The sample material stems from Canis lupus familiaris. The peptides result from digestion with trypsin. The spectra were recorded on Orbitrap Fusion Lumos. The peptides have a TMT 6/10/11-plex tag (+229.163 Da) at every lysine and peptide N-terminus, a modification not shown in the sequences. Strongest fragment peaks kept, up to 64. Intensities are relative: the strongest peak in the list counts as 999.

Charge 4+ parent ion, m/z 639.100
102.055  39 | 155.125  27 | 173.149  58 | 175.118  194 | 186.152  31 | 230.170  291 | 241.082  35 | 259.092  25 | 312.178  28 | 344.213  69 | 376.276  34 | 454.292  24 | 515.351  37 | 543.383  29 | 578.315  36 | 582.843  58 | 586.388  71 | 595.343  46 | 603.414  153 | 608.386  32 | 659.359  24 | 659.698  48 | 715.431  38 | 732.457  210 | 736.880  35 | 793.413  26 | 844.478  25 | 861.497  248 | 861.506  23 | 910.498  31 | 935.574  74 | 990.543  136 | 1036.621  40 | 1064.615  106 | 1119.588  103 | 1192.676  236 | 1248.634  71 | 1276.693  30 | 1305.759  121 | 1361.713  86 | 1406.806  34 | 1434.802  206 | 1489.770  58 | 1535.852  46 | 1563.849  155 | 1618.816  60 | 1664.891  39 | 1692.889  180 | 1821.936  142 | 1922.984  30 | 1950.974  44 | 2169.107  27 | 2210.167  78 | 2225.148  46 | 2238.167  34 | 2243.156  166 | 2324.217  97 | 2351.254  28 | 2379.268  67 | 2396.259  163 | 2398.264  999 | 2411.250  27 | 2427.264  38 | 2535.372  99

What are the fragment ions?
230.170: whole tag | 861.497: y_5 | 1192.676: b_6 | 732.457: y_4 | 1434.802: b_8 | 175.118: y_1 | 1692.889: b_10 | 1563.849: b_9 | 603.414: y_3 | 1821.936: b_11 | 990.543: y_6 | 1305.759: b_7 | 1064.615: b_5 | 1119.588: y_7 | 1361.713: y_9 | 2210.167: y_14 | 935.574: b_4 | 1248.634: y_8 | 586.388: y_3-NH3 | 344.213: b_1 | 2379.268: b_14 | 1618.816: y_11 | 1489.770: y_10 | 659.698: y_12+++ isotope | 1535.852: a_9 | 1950.974: b_12 | 1036.621: a_5 | 102.055: imm E | 1664.891: a_10 | 715.431: y_4-NH3 | 515.351: y_2-NH3 | 578.315: b_3 | 241.082: internal-EE-H2O | 736.880: y_10-NH3++ | 1406.806: a_8 | 1922.984: a_12 | 259.092: internal-EE | 844.478: y_5-NH3 | 659.359: y_12+++

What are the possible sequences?
NSFKEQLEEEEEAKR (near certain)

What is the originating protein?
Myosin-9 (MYH9, Q258K2), residues 1339 to 1353.

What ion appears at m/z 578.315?
m/z: 578.315 | Ion: b_3 | Description: the first 3 residues (NSF), charge 1+

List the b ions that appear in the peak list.
b1, b3, b4, b5, b6, b7, b8, b9, b10, b11, b12 and b14.

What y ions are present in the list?
y1, y3, y4, y5, y6, y7, y8, y9, y10, y11, y12 and y14.